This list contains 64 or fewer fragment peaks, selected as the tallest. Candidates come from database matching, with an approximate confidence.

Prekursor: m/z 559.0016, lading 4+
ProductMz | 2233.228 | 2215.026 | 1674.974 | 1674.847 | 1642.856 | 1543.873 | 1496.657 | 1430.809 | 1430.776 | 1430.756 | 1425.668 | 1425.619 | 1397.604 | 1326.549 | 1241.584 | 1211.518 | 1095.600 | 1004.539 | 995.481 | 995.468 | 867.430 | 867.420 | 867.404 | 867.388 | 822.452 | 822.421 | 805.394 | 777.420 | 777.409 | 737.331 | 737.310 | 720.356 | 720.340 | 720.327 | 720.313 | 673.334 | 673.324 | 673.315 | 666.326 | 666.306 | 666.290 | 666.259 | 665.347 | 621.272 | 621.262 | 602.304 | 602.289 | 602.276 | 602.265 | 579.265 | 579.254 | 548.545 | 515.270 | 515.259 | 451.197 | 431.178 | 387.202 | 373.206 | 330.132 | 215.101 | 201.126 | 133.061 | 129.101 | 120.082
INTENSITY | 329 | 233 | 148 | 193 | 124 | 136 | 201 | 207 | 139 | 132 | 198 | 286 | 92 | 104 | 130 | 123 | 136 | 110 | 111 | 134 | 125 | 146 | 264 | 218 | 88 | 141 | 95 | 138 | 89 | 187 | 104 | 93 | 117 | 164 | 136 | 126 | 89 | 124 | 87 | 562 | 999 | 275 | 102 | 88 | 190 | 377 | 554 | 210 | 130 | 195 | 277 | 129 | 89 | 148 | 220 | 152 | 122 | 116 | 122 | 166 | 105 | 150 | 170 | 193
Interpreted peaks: 120.082 Imm-F, 215.101 b2, 330.132 b3, 387.202 y3-64, 431.178 b4, 451.197 y3, 515.259 y4-64, 579.254 y4, 602.289 y5-64, 666.290 y5, 673.324 y6-64, 737.331 y6, 1425.619 b12, 1496.657 b13
Assignment: VDDTQFVRFDSDAASQRM[+15.9949]E [probable, 90%]
Chemical formula: C92H141N27O36S; Monoisotopic mass: 2231.9753 Da; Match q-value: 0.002; From protein: HLA class I histocompatibility antigen, A alpha chain (HLA-A, P04439)

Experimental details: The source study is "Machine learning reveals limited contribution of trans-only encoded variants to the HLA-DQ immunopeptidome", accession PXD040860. The origin of the sample is Homo sapiens. Sample conditions: run type: fraction series; strain: IHW09090; material: HLA-homozygous B lymphoblastoid cells; medium: RPMI with 15% fetal bovine serum and sodium pyruvate; extract: HLA-DQ-bound peptides (SPVL3 antibody affinity eluate); fraction: RP-HPLC fraction 21. The workflow contained no protease digestion step. The instrument was TripleTOF 5600.